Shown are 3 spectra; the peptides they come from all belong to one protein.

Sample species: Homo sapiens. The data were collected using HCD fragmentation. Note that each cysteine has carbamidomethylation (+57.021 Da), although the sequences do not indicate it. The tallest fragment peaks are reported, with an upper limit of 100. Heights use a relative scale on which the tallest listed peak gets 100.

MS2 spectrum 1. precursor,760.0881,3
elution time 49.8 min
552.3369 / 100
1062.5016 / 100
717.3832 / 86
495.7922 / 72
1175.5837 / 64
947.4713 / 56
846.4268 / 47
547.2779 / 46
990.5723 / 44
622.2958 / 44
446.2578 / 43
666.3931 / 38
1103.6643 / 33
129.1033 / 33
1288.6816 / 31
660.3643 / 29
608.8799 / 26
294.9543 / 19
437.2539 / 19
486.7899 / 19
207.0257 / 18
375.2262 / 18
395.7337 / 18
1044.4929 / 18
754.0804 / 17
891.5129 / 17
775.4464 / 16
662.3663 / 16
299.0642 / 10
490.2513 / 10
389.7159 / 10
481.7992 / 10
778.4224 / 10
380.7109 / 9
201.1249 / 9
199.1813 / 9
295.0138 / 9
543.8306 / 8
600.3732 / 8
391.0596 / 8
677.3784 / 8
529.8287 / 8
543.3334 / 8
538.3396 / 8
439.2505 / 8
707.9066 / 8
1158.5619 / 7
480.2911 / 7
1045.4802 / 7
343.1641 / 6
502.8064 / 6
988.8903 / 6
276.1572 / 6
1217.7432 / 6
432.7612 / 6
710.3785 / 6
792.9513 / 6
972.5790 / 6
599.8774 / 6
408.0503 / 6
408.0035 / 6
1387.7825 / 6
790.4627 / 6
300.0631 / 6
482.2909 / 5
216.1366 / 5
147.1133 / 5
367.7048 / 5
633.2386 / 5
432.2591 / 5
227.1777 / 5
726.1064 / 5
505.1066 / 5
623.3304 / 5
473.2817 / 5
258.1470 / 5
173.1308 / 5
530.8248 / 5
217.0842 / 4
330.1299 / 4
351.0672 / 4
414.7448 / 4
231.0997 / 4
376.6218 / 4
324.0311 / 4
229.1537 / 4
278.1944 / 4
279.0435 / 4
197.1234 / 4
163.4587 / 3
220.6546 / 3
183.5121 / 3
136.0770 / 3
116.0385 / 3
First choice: LSKPNHTLVLLDTEGLGDVEK (confident, 99%)
Annotation: 129.10 is y1-18; 147.11 is y1; 173.13 is a2; 199.18 is internal-LL-28; 201.12 is b2; 216.14 is internal-SK; 217.08 is internal-DT; 227.18 is internal-LL; 231.10 is internal-TE; 258.15 is y2-18; 276.16 is y2; 343.16 is internal-GLGD; 375.23 is y3; 380.71 is b7-18(2+); 389.72 is b7(2+); 437.25 is b8-18(2+); 446.26 is b8(2+); 486.79 is b9-18(2+); 490.25 is y4; 495.79 is b9(2+); 543.33 is b10-18(2+); 543.83 is b10-17(2+); 547.28 is y5; 552.34 is b10(2+); 599.88 is b11-18(2+); 600.37 is b11-17(2+); 608.88 is b11(2+); 660.36 is y6; 662.37 is internal-PNHTLV; 666.39 is b12(2+); 677.38 is b6; 707.91 is b13-18(2+); 717.38 is y7; 754.08 is parent-18(3+); 778.42 is b7; 846.43 is y8; 891.51 is b8; 947.47 is y9; 972.58 is b9-18; 990.57 is b9; 1044.49 is y10-18; 1045.48 is y10-17; 1062.50 is y10; 1103.66 is b10; 1158.56 is y11-17; 1175.58 is y11; 1288.68 is y12

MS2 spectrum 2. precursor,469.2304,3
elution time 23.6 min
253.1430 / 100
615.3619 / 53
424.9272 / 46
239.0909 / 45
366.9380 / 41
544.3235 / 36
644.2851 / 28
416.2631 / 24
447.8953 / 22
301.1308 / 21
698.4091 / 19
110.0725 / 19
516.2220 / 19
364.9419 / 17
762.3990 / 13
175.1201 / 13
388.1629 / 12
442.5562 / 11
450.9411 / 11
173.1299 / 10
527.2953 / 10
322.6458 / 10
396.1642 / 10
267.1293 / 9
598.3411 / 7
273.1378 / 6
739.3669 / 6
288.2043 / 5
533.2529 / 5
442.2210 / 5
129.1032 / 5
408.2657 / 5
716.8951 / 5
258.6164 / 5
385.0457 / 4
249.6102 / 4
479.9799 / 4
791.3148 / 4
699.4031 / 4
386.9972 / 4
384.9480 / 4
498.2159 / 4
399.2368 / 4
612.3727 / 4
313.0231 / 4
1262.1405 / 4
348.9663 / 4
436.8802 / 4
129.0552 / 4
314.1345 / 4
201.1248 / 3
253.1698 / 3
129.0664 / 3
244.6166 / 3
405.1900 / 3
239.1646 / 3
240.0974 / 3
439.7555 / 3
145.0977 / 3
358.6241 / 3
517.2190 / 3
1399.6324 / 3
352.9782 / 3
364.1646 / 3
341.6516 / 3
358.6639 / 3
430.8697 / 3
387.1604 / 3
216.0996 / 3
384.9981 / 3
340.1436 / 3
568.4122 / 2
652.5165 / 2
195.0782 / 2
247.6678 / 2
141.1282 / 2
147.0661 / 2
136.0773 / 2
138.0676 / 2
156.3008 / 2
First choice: HYSQQM(+15.99)AQQLR (confident, 99%)
Annotation: 110.07 is imm H; 136.08 is imm Y; 175.12 is y1; 249.61 is b4-18(2+); 258.62 is b4(2+); 273.14 is a2; 288.20 is y2; 301.13 is b2; 314.13 is b5-17(2+); 322.65 is b5(2+); 387.16 is b6-18(2+); 388.16 is b3; 396.16 is b6(2+); 399.24 is y3-17; 416.26 is y3; 447.90 is parent-64(3+); 498.22 is b4-18; 516.22 is b4; 527.30 is y4-17; 544.32 is y4; 598.34 is y5-17; 615.36 is y5; 644.29 is b5; 762.40 is y6; 791.31 is b6

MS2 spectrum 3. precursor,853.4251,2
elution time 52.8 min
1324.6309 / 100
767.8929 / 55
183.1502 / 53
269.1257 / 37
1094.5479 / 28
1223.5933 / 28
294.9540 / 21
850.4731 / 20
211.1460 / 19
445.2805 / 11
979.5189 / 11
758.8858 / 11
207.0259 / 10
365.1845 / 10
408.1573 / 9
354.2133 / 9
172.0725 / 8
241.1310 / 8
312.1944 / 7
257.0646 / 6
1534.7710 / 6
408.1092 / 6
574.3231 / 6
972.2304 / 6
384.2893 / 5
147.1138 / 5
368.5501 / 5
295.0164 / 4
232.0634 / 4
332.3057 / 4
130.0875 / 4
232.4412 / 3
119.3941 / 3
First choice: GNPITEDEYLENALK (confident, 99%)
Annotation: 130.09 is y1-17; 147.11 is y1; 172.07 is b2; 183.15 is internal-PI-28; 211.15 is internal-PI; 241.13 is a3; 269.13 is b3; 312.19 is internal-PIT; 365.18 is b4-17; 445.28 is y4; 574.32 is y5; 758.89 is y13-18(2+); 767.89 is y13(2+); 850.47 is y7; 979.52 is y8; 1094.55 is y9; 1223.59 is y10; 1324.63 is y11; 1534.77 is y13

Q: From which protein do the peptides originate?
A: Guanylate-binding protein 4 (GBP4, Q96PP9).

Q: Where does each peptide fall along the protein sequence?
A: LSKPNHTLVLLDTEGLGDVEK (101-121), GNPITEDEYLENALK (206-220), HYSQQMAQQLR (348-358).

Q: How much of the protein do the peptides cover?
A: The peptides include 47 of the 640 residues of the protein (7%).